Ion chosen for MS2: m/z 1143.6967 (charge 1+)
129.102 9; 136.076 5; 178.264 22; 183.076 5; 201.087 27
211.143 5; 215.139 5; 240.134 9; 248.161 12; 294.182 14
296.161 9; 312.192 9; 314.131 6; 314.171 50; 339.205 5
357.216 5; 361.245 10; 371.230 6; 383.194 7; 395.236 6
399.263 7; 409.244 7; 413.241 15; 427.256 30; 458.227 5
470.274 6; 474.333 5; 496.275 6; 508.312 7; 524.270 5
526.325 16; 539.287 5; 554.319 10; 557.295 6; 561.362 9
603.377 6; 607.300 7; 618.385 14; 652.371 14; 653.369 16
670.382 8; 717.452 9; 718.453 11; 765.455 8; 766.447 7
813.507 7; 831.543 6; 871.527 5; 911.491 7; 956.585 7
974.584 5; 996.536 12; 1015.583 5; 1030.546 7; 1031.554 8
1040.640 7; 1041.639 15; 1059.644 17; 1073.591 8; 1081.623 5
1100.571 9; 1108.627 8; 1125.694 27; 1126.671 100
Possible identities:
1. EAIIVGSIITK	99%
Mass error: -1.4 ppm
Matched intensity: 53%
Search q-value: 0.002
From protein: Bystin (BYSL, Q13895)
Location: 304-314
Taxon: Homo sapiens
Peak labels: y1-H2O = 129.102 | b2 = 201.087 | int. IT = 215.139 | y2 = 248.161 | b3 = 314.171 | int. IVGS = 357.216 | y3 = 361.245 | int. GSII = 371.230 | a4 = 399.263 | b4 = 427.256 | y4 = 474.333 | b5-H2O = 508.312 | b5 = 526.325 | y5 = 561.362 | y6 = 618.385 | b7-H2O = 652.371 | b7 = 670.382 | y7 = 717.452 | b8-H2O = 765.455 | y8-NH3 = 813.507 | p-H2O = 1125.694 | p-NH3 = 1126.671

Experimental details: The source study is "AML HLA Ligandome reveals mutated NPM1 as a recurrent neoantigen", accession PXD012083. Species of origin: Homo sapiens. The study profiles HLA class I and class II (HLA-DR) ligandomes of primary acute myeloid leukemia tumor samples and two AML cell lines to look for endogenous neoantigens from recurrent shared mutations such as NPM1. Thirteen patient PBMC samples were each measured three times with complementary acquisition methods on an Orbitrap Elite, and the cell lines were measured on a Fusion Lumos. Conditions of this sample: clinical group: acute myeloid leukemia; extract: HLA-bound peptides (immunoprecipitation). The samples were not digested with a protease. For these spectra the fragmentation method was HCD.